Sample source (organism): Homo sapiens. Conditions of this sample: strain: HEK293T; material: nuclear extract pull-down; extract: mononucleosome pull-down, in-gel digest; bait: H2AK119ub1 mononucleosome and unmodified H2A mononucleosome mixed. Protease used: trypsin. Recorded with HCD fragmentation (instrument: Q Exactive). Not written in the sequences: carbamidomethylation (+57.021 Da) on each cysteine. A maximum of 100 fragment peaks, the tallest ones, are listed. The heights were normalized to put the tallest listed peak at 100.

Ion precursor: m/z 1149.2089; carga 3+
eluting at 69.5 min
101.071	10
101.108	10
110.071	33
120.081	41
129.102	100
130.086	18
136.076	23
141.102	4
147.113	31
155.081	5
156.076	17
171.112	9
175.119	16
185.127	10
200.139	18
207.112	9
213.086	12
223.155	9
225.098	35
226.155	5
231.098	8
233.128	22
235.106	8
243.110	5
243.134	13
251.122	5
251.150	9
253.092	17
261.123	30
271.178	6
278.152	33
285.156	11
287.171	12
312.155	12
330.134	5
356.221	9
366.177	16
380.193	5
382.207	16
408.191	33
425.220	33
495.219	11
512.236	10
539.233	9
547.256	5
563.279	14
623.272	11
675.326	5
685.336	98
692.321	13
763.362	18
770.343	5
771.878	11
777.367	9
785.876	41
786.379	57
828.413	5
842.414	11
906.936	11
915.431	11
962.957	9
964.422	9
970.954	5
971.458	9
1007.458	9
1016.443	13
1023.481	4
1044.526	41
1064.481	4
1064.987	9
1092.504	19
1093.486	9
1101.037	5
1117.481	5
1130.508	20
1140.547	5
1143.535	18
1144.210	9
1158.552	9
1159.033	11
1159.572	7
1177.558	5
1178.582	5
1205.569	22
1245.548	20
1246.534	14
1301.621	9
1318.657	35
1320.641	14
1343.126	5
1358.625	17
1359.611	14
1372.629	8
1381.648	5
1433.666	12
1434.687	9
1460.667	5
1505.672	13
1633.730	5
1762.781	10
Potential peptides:
  KASFEEASNQLIN[+0.9840]HIEQFLDTNETPYFMK, probability 90%
Modified residues: deamidation on N13
Calculated monoisotopic mass: 3444.6184 Da
Explained intensity: 74%
Cleavages seen: 23 of 28
Stretches of unproven order: K1-A2, F4-E5, S8-N9, T21-N22, P25-Y26
Assigned peaks:
  147.113 y1
  278.152 y2
  425.220 y3
  685.336 y5
  786.379 y6
  915.431 y7
  1130.508 y9
  1245.548 y10
  623.272 y10^2+
  1358.625 y11
  1505.672 y12
  1633.730 y13
  1762.781 y14
  1064.481 y17^2+
  1177.558 y19^2+
  200.139 b2
  287.171 b3
  563.279 b5
  692.321 b6
  763.362 b7
  964.422 b9
  1092.504 b10
  1205.569 b11
  1318.657 b12
  1433.666 b13
  785.876 b14^2+
  842.414 b15^2+
  906.936 b16^2+
  970.954 b17^2+
  1101.037 b19^2+
  1158.552 b20^2+
  129.102 y1-H2O
  130.086 y1-NH3
  261.123 y2-NH3
  408.191 y3-NH3
  1301.621 b12-NH3
  777.367 b14-NH3^2+
  1372.629 b24-NH3^2+
  101.108 a1
  1143.535 precursor-NH3^3+
  207.112 internal-SF-CO
  213.086 internal-ET-H2O
  223.155 internal-HI-CO
  225.098 internal-N[+0.9840]H-CO
  231.098 internal-ET
  235.106 internal-SF
  243.134 internal-IE
  251.150 internal-HI
  253.092 internal-N[+0.9840]H
  366.177 internal-IN[+0.9840]H
  380.193 internal-HIE
  495.219 internal-N[+0.9840]HIE
  539.233 internal-PYFM
  101.071 imm. Q
  110.071 imm. H
  120.081 imm. F
  136.076 imm. Y
  971.458 b17^2+ isotope
  1064.987 y17^2+ isotope